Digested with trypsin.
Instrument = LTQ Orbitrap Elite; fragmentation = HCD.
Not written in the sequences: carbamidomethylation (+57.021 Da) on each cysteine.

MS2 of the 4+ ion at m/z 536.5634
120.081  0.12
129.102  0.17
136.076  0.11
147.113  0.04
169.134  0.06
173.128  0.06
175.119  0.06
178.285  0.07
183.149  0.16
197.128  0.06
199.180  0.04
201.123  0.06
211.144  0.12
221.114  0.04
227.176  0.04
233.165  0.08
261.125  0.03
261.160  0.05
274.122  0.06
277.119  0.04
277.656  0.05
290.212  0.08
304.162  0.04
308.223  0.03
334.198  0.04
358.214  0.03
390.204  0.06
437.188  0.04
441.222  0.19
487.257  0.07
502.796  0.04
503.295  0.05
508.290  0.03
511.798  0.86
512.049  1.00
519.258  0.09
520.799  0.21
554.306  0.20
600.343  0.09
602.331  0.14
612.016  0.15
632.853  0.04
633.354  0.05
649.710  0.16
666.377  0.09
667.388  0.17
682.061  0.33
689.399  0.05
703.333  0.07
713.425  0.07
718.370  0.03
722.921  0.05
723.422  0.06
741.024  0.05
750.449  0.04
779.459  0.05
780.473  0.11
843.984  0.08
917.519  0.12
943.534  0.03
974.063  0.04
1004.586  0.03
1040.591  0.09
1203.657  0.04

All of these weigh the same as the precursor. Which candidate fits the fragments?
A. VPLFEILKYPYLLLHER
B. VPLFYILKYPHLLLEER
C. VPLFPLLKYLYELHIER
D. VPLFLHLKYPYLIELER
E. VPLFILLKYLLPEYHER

A, sequence VPLFEILKYPYLLLHER. Series b and y, matched ions: 24 for A, 9 for B, 13 for C, 9 for D and 11 for E.

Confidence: confident
Annotated peaks: F immonium (120.081) | Y immonium (136.076) | a2 (169.134) | y1 (175.119) | int. PL-CO (183.149) | b2 (197.128) | int. IL-CO (199.180) | int. PL (211.144) | y3++ (221.114) | int. IL (227.176) | int. LF-CO (233.165) | int. YP (261.125) | int. LF (261.160) | int. FE (277.119) | y4++ (277.656) | y2 (304.162) | y5++ (334.198) | int. PLF (358.214) | int. LFE (390.204) | y3 (441.222) | int. PLFE (487.257) | y8-H2O++ (511.798) | y8++ (520.799) | y4 (554.306) | int. PLFEI (600.343) | y9++ (602.331) | y14+++ (612.016) | y15+++ (649.710) | y10++ (666.377) | y5 (667.388) | y16+++ (682.061) | int. PLFEIL (713.425) | y11++ (722.921) | y11++ isotope (723.422) | y12++ (779.459) | y6 (780.473) | y13++ (843.984) | y14++ (917.519) | y7 (943.534) | y15++ (974.063) | y8 (1040.591) | y9 (1203.657)